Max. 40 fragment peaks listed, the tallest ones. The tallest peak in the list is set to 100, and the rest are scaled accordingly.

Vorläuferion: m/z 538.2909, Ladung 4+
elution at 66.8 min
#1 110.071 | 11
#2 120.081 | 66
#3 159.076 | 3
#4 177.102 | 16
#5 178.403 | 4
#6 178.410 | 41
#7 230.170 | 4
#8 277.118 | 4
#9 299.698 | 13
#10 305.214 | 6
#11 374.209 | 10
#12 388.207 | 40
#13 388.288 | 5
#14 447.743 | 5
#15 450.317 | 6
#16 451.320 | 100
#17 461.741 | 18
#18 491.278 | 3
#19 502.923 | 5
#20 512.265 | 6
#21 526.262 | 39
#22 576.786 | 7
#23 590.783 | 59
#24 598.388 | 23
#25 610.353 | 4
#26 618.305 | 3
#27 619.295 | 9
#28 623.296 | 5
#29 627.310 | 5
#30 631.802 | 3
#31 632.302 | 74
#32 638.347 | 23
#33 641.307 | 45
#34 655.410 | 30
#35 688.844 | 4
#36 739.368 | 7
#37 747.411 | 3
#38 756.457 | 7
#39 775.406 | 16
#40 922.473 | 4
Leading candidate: (+304.21)-EGFHFEETLTGFK(+304.21)
Chance of being right: 99%
PTMs: a TMTpro tag on the N-terminus and a TMTpro tag on K13
Chemical formula: C88[13C]14H150N18[15N]4O28
Monoisotopic mass: 2149.1341 Da
Precursor mass error: +0.2 ppm
Bond coverage: 11 of 12
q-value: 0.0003
Protein's organism: Homo sapiens
Measured neutral mass: 2149.134 Da
Identified fragments:
#1 110.071 | 11 = imm(H)
#2 120.081 | 66 = imm(F)
#3 159.076 | 3 = internal TG
#4 177.102 | 16 = n/a
#5 178.403 | 4 = n/a
#6 178.410 | 41 = n/a
#7 230.170 | 4 = n/a
#8 277.118 | 4 = internal FE
#9 299.698 | 13 = y2^2
#10 305.214 | 6 = tag ion
#11 374.209 | 10 = n/a
#12 388.207 | 40 = b4^2
#13 388.288 | 5 = n/a
#14 447.743 | 5 = n/a
#15 450.317 | 6 = n/a
#16 451.320 | 100 = y1
#17 461.741 | 18 = b5^2
#18 491.278 | 3 = b2
#19 502.923 | 5 = n/a
#20 512.265 | 6 = n/a
#21 526.262 | 39 = b6^2
#22 576.786 | 7 = n/a
#23 590.783 | 59 = b7^2
#24 598.388 | 23 = y2
#25 610.353 | 4 = a3
#26 618.305 | 3 = n/a
#27 619.295 | 9 = n/a
#28 623.296 | 5 = n/a
#29 627.310 | 5 = n/a
#30 631.802 | 3 = n/a
#31 632.302 | 74 = b8-H2O^2
#32 638.347 | 23 = b3
#33 641.307 | 45 = b8^2
#34 655.410 | 30 = y3
#35 688.844 | 4 = b9-H2O^2
#36 739.368 | 7 = b10-H2O^2
#37 747.411 | 3 = a4
#38 756.457 | 7 = y4
#39 775.406 | 16 = b4
#40 922.473 | 4 = b5

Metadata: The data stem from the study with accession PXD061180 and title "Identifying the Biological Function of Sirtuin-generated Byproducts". The material is from Homo sapiens. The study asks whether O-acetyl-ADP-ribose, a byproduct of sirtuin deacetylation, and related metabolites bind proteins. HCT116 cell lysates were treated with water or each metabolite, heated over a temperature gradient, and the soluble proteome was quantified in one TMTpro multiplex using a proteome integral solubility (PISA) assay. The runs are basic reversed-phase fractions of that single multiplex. Recorded for this sample: strain: HCT116; material: cell lysate; extract: soluble fraction after 48-58 °C heat gradient; multiplexed treatments: water control, O-acetyl-ADP-ribose, ADP-ribose, nicotinamide, NAD, AMP (1 mM each). Protease used: trypsin. MS2 spectra: HCD, acquired on Orbitrap Fusion Lumos.